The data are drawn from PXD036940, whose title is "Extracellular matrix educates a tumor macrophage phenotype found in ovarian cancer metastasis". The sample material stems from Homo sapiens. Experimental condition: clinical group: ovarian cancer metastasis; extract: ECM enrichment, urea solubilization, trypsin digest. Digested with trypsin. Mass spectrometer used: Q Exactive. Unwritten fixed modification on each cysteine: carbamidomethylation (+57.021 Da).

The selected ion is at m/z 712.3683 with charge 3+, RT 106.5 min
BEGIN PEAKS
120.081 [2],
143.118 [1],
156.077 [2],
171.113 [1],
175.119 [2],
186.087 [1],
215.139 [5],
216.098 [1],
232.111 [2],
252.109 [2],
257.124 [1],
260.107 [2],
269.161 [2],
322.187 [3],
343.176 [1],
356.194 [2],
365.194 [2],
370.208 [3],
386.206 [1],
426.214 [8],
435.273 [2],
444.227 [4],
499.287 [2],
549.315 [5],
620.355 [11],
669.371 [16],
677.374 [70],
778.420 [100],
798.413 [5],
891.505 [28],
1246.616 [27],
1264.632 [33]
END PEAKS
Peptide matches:
#1 GITNLCVIGGDGSLTGANLFR [likely, 65%]
#2 GITNLCVIGGDGSLTGANIFR [long shot, 35%]
Neutral mass: 2134.083 Da
Interpreted peaks, taking the likeliest candidate: [(778.420, "y7"), (677.374, "y6"), (1264.632, "y13"), (891.505, "y8"), (1246.616, "y13-18"), (620.355, "y5"), (215.139, "int IT"), (549.315, "y4"), (322.187, "y2"), (260.107, "int CV"), (499.287, "b5"), (435.273, "y3"), (120.081, "Imm-F"), (232.111, "int CV-28"), (175.119, "y1"), (356.194, "int GANL"), (216.098, "int TN"), (171.113, "b2"), (143.118, "a2"), (186.087, "int AN"), (386.206, "b4")]